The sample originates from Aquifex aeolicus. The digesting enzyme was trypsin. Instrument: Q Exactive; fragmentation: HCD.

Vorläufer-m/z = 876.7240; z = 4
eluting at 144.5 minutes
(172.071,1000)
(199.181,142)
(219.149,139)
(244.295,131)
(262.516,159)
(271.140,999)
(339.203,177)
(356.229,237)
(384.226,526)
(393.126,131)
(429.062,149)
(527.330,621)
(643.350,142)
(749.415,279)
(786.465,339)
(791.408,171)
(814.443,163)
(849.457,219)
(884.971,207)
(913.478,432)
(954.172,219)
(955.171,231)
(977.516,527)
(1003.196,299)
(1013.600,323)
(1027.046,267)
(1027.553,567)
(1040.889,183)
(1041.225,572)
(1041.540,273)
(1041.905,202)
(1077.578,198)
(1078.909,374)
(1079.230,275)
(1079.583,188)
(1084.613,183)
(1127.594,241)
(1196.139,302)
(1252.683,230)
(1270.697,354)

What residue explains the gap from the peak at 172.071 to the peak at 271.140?
Gap of 99.069 observed, consistent with residue mass 99.068 for valine (V).

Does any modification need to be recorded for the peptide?
Negative.

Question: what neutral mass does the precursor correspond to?
Take the m/z, subtract 1.00728, multiply what remains by 4, and you get 3502.867 Da.

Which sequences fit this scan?
GNVILFIDEIHTVVGAGAAEGAVDAANIMKPALAR (0.99)

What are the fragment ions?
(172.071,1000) [b2]
(199.181,142) [?]
(219.149,139) [y6^3]
(244.295,131) [?]
(262.516,159) [?]
(271.140,999) [b3]
(339.203,177) [?]
(356.229,237) [a4]
(384.226,526) [b4]
(393.126,131) [?]
(429.062,149) [?]
(527.330,621) [y5]
(643.350,142) [?]
(749.415,279) [y15^2]
(786.465,339) [y7]
(791.408,171) [?]
(814.443,163) [?]
(849.457,219) [y17^2]
(884.971,207) [y18^2]
(913.478,432) [y19^2]
(954.172,219) [y29^3]
(955.171,231) [?]
(977.516,527) [y21^2]
(1003.196,299) [y30^3]
(1013.600,323) [y9]
(1027.046,267) [y22^2]
(1027.553,567) [y22^2 isotope]
(1040.889,183) [y31^3]
(1041.225,572) [y31^3 isotope]
(1041.540,273) [?]
(1041.905,202) [?]
(1077.578,198) [?]
(1078.909,374) [?]
(1079.230,275) [?]
(1079.583,188) [?]
(1084.613,183) [?]
(1127.594,241) [?]
(1196.139,302) [?]
(1252.683,230) [y12-H2O]
(1270.697,354) [y12]

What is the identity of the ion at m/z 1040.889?
That's y31^3 at m/z 1040.889, in other words the last 31 residues (LFIDEIHTVVGAGAAEGAVDAANIMKPALAR), charge 3+.